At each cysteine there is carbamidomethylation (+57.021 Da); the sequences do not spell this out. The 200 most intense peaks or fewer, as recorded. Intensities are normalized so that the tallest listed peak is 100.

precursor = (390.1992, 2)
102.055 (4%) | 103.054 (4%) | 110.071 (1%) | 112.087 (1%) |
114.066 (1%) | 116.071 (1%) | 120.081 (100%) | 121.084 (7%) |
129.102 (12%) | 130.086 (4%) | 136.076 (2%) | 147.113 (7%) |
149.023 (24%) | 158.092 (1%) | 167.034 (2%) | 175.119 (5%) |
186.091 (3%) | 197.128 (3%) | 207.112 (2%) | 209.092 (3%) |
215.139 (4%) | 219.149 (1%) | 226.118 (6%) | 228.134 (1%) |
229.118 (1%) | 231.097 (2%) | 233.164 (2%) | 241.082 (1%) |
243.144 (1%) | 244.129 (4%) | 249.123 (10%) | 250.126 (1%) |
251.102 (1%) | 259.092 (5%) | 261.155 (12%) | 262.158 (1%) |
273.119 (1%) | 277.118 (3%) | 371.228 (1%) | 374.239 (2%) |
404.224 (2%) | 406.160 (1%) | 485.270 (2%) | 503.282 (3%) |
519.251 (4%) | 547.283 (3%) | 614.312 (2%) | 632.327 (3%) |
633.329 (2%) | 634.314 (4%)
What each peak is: 102.055: a1 | 120.081: immonium F | 121.084: immonium F+i | 129.102: y1-H2O | 130.086: y1-NH3 | 147.113: y1 | 228.134: int(LGG) | 231.097: a2 | 241.082: b2-H2O | 243.144: y3-H2O | 244.129: y3-NH3 | 249.123: int(EF-CO) | 250.126: int(EF-CO)+i | 259.092: b2 | 261.155: y3 | 262.158: y3+i | 277.118: int(EF) | 374.239: y4 | 406.160: b3
Possible peptides:
1) EEFLGGK, probable
Share of listed intensity explained: 66%
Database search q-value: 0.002
Measured neutral mass: 778.384 Da

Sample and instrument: Peptides were generated by digestion with trypsin.